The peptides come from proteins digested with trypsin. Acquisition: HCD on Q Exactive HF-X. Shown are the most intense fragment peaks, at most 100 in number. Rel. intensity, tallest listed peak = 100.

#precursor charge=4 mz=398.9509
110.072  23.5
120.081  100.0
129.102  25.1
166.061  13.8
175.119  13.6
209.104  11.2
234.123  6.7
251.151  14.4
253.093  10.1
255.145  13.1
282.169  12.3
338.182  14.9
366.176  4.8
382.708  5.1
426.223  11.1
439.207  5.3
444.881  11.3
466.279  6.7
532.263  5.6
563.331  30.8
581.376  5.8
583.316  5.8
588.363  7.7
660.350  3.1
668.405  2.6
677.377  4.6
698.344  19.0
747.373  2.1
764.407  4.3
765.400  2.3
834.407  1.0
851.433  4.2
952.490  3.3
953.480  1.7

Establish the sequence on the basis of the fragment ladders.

The precursor ion (m/z 398.9509, charge 4+) has a neutral mass of 1591.774 Da.

y series, C-terminal end first, starting from the mass of water plus a proton (19.018):
y1 175.119: +156.101 = R
y2 338.182: +163.063 = Y
y3 466.279: +128.097 = K
y4 563.331: +97.052 = P
y5 677.377: +114.046 = N
y6 764.407: +87.030 = S
y7 851.433: +87.026 = S
y8 952.490: +101.057 = T
Difference between MH+ and the last y ion: 640.29 = an unassigned stretch

What the steps support is <640.29>TSSNPKYR; they leave the rest open.

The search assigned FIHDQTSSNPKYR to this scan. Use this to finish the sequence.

640.29: FIHDQ, 640.297 by calculation
Calculated mass 1591.774 Da; observed 1591.774 Da.

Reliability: 0.99
Assignments:
| m/z | ion |
|---|---|
| 120.08 | imm F |
| 563.33 | y4 |
| 110.07 | imm H |
| 338.18 | y2 |
| 251.15 | int. IH |
| 175.12 | y1 |
| 282.17 | y4^2+ |
| 444.88 | y11^3+ |
| 426.22 | y7^2+ |
| 253.09 | int. HD |
| 466.28 | y3 |
| 532.26 | y9-NH3^2+ |
| 382.71 | y6^2+ |
| 366.18 | int. IHD |
| 677.38 | y5 |
| 764.41 | y6 |
| 851.43 | y7 |
| 952.49 | y8 |
| 660.35 | y5-NH3 |
| 747.37 | y6-NH3 |
| 834.41 | y7-NH3 |